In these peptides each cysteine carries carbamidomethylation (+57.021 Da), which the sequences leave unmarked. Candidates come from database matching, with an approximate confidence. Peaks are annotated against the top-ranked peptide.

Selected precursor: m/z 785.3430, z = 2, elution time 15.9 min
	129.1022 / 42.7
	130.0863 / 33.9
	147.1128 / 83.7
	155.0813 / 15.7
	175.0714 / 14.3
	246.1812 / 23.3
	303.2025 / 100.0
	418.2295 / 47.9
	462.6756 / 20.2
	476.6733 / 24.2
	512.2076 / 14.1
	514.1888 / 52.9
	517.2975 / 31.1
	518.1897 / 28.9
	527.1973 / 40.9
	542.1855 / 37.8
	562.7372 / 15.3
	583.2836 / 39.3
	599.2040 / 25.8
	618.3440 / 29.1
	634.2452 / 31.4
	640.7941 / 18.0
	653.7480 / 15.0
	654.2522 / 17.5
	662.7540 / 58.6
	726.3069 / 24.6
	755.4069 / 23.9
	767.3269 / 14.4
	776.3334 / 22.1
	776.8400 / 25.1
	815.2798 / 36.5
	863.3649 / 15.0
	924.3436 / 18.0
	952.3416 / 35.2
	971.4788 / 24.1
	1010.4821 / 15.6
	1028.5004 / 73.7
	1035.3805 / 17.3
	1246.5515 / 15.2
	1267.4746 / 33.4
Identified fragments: y1 +K 147.1128, y2 +V 246.1812, y3 +G 303.2025, y4 +D 418.2295, y5 +V 517.2975, y6 +T 618.3440, y7 +H 755.4069, y9 +SE 971.4788, y10 +G 1028.5004, y11++ +H 583.2836, y12++ +D 640.7941, b2 +SS 175.0714, b5 +DDH 542.1855, b6 +G 599.2040, b8 +SE 815.2798, b9 +H 952.3416, b9++ 476.6733, b10++ +T 527.1973, b12 +VD 1267.4746, b12++ 634.2452, b13++ +G 662.7540, y1-H2O 129.1022, y1-NH3 130.0863, y10-H2O 1010.4821, b10-H2O 1035.3805, b10-H2O++ 518.1897, b13-H2O++ 653.7480, a5 514.1888, a9 924.3436, precursor-H2O++ 776.3334, b13-H2O++ isotope 654.2522, precursor-H2O++ isotope 776.8400
Top hit: SSDDHGSEHTVDGVK
Match confidence: near certain, 99%
Modified residues: none
Calculated monoisotopic mass: 1568.6703 Da
Precursor error: +0.7 ppm
Explained intensity: 89%
Cleavages seen: 12 of 14
Neutral mass: 1568.671 Da
Residues whose order the peaks leave open: S7-E8

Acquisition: The sample under study is from Homo sapiens. Recorded for this sample: clinical group: histologically normal; time: adult; material: esophagus; extract: basic reversed-phase peptide fractionation; method: basic reversed-phase fractionation, LTQ Orbitrap Elite; fraction: 11. Note that fragmentation was by HCD.